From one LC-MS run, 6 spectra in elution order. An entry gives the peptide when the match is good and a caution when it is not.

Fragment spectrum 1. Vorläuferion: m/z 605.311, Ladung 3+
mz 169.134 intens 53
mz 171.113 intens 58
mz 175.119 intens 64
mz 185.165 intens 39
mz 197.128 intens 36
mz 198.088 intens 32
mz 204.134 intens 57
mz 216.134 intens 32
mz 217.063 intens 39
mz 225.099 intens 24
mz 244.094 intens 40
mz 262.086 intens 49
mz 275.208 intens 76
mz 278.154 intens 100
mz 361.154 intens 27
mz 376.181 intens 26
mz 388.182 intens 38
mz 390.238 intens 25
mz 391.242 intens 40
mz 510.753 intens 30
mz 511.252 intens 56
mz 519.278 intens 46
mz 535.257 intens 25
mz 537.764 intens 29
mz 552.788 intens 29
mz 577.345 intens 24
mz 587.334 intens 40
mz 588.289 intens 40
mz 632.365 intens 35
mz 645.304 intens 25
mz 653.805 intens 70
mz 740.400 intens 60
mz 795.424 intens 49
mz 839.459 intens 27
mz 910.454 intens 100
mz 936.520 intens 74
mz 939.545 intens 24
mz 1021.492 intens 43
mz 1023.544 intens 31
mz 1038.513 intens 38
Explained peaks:
* 278.15 = y2+ +MK
* 391.24 = y3+ +I
* 577.35 = y5+ +SV
* 740.40 = y6+ +Y
* 839.46 = y7+ +V
* 936.52 = y8+ +P
* 1023.54 = y9+ +S
* 262.09 = b2+ +M(ox)N
* 361.15 = b3+ +V
* 537.76 = b9++
* 198.09 = b2-CH4SO+
* 653.81 = b11-H2O++
Suggested sequence: M(ox)NVK(fo)HHSPVYSVIMK [80%]

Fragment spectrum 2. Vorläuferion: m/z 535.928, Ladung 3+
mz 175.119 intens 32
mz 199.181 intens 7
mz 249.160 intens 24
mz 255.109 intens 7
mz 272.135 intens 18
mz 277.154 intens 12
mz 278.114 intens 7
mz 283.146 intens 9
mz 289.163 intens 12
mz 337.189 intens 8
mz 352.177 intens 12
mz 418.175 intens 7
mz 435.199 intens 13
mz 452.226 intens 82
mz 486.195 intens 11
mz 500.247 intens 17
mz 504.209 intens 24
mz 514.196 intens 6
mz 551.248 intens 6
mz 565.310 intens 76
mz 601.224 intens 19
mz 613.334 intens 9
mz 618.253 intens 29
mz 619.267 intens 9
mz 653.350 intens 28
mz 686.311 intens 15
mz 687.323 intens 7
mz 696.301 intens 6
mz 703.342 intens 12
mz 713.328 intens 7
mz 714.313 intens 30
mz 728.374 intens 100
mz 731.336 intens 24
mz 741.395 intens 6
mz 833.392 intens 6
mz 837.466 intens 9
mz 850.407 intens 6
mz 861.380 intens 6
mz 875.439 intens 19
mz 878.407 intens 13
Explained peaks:
* 175.12 = y1+ +R
* 289.16 = y2+ +N
* 452.23 = y3+ +Y
* 565.31 = y4+ +I
* 728.37 = y5+ +Y
* 875.44 = y6+ +F
* 504.21 = b4+
* 618.25 = b5+ +N
* 731.34 = b6+ +L
* 878.41 = b7+ +F
* 272.14 = y2-NH3+
* 435.20 = y3-NH3+
* 486.20 = b4-H2O+
* 601.22 = b5-NH3+
* 713.33 = b6-H2O+
* 714.31 = b6-NH3+
* 861.38 = b7-NH3+
* 703.34 = a6+
* 850.41 = a7+
* 249.16 = int(YI-CO)
* 277.15 = int(YI)
* 278.11 = int(YN)
Suggested sequence: YD(-h2o)KDNLFYIYNR [45%] / YDKD(-h2o)NLFYIYNR [45%]
Localization is not certain.

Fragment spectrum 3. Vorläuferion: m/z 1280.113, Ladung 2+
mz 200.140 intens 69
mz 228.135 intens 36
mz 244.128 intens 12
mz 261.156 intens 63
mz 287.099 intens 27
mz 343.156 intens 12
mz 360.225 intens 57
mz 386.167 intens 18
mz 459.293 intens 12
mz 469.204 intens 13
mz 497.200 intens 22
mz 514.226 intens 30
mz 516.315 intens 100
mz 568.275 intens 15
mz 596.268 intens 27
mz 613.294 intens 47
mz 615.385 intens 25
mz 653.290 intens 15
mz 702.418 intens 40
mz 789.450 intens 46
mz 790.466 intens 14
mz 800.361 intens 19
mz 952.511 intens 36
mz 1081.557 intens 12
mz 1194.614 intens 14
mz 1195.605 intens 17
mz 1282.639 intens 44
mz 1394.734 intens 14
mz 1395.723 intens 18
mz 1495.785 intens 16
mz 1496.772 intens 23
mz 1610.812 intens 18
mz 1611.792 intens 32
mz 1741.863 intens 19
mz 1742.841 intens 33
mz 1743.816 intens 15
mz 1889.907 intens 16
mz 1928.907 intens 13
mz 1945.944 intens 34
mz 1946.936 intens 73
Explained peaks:
* 261.16 = y2+ +NK
* 360.23 = y3+ +V
* 459.29 = y4+ +V
* 516.32 = y5+ +G
* 615.39 = y6+ +V
* 702.42 = y7+ +S
* 789.45 = y8+ +S
* 952.51 = y9+ +Y
* 1081.56 = y10+ +Q(deam)
* 1195.61 = y11+ +N
* 1282.64 = y12+ +S
* 1395.72 = y13+ +L
* 1496.77 = y14+ +T
* 1611.79 = y15+ +D
* 1742.84 = y16+ +M
* 1889.91 = y17+ +F
* 1946.94 = y18+ +G
* 228.14 = b2+ +NI
* 343.16 = b3+ +D
* 514.23 = b5+ +GN
* 613.29 = b6+ +V
* 244.13 = y2-NH3+
* 1928.91 = y18-H2O+
* 497.20 = b5-NH3+
* 596.27 = b6-NH3+
* 653.29 = b7-NH3+
* 800.36 = b8-NH3+
* 200.14 = a2+
* 287.10 = int(DGN)
* 386.17 = int(DGNV)
Suggested sequence: NIDGNVGFMDTLSNQ(deam)YSSVGVVNK [90%] / NIDGNVGFMDTLSN(deam)QYSSVGVVNK [5%]
Localization is not certain.
Formula: C109H171N29O40S; Calculated mass: 2558.1959 Da

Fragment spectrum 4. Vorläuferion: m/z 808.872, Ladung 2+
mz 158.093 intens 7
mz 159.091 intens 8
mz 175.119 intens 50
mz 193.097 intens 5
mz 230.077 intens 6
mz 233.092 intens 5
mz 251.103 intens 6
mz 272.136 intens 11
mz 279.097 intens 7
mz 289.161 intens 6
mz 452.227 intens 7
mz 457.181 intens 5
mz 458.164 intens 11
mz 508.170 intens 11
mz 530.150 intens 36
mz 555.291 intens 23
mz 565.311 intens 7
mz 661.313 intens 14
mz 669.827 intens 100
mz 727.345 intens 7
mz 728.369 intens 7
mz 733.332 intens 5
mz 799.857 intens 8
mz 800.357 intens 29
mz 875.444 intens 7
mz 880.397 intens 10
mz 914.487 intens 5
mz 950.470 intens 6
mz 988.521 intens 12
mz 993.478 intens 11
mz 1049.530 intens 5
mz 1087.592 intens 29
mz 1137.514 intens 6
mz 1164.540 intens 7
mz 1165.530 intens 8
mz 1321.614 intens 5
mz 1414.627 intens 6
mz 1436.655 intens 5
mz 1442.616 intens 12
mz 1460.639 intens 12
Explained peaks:
* 175.12 = y1+ +R
* 289.16 = y2+ +N
* 452.23 = y3+ +Y
* 565.31 = y4+ +I
* 728.37 = y5+ +Y
* 875.44 = y6+ +F
* 988.52 = y7+ +L
* 1087.59 = y8+ +V
* 669.83 = y10++ +ND(na)
* 727.35 = y11++ +D
* 279.10 = b2+ +YD
* 530.15 = b4+ +ND(na)
* 1165.53 = b9+
* 1442.62 = b11+ +YN
* 158.09 = y1-NH3+
* 272.14 = y2-NH3+
* 1321.61 = y10-NH3+
* 661.31 = y10-NH3++
* 1436.66 = y11-NH3+
* 251.10 = a2+
* 1414.63 = a11+
* 799.86 = precursor-H2O++
* 800.36 = precursor-NH3++
* 230.08 = int(DN)
Suggested sequence: YDNDVLFYIYNR + a sodium ion in place of a proton (+21.982 Da) (site open) [90%]

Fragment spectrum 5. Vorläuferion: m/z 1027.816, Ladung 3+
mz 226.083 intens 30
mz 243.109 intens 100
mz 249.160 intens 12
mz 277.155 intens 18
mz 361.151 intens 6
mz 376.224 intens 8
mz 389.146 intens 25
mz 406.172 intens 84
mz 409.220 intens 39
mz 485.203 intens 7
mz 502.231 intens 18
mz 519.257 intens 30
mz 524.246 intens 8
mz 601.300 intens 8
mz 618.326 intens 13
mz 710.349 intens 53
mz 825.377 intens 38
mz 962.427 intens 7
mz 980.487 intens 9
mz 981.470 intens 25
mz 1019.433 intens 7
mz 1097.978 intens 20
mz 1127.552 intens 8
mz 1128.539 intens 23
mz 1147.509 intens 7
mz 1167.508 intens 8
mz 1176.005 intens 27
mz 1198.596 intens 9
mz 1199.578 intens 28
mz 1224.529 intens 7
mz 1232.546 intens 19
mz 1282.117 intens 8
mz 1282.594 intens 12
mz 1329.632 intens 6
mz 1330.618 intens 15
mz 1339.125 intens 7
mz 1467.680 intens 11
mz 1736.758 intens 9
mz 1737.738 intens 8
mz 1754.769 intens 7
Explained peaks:
* 409.22 = y3+ +SFR
* 524.25 = y4+ +D
* 710.35 = y6+ +SV
* 980.49 = y9+ +GVN
* 1127.55 = y10+ +F
* 1198.60 = y11+ +A
* 1097.98 = y20++
* 1147.51 = y21++ +V
* 1176.01 = y22++ +G
* 1232.55 = y23++ +L
* 1282.12 = y24++ +V
* 243.11 = b2+ +NQ
* 406.17 = b3+ +Y
* 519.26 = b4+ +L
* 618.33 = b5+ +V
* 1167.51 = y22-NH3++
* 1329.63 = y25-H2O++
* 226.08 = b2-NH3+
* 389.15 = b3-NH3+
* 502.23 = b4-NH3+
* 601.30 = b5-NH3+
* 249.16 = int(YL-CO)
* 277.16 = int(YL)
* 376.22 = int(YLV)
Suggested sequence: NQYLVLGVGTNPNGDH(cam)M(ox)AFGVNSVDSFR [25%] / NQYLVLGVGTNPNGD(cam)H(ox)MAFGVNSVDSFR [5%]
Localization is not certain.

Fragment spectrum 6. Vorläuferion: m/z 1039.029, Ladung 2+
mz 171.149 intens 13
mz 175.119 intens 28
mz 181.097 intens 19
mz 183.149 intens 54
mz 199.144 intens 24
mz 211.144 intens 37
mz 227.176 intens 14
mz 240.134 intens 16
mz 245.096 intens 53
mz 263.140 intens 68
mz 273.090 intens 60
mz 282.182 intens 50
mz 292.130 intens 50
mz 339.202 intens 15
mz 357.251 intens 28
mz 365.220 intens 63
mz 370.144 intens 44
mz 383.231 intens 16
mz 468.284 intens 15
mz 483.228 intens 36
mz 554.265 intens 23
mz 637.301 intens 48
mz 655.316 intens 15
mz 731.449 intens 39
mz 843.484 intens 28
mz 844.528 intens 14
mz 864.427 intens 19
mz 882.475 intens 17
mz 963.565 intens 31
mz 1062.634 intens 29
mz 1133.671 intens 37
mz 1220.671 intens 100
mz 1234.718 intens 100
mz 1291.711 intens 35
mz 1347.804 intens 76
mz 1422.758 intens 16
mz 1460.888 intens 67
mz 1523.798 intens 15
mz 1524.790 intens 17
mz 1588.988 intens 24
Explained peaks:
* 357.25 = y3+ +PLK
* 882.48 = y7+
* 1220.67 = y11+
* 1291.71 = y12+ +A
* 1422.76 = y13+ +M
* 1523.80 = y14+ +T
* 273.09 = b2+ +(+26)-DM
* 370.14 = b3+ +P
* 483.23 = b4+ +I
* 554.27 = b5+ +A
* 655.32 = b6+ +T
* 468.28 = y4-NH3+
* 637.30 = b6-H2O+
* 245.10 = a2+
* 282.18 = int(PIA)
* 339.20 = int(QPL)
* 383.23 = int(PIAT)
* 1524.79 = y14+ 13C
Suggested sequence: (+26)-DMPIATMAPGALSFYQPLK [90%]
Calculated mass: 2076.0424 Da

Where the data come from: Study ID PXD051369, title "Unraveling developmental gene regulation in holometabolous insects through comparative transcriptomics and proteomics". The sample under study is from Bombyx mori. The sample: material: whole animal; time: egg, freshly laid (white); stage: egg. The peptides result from digestion with trypsin. Acquired on Orbitrap Exploris 480 with HCD.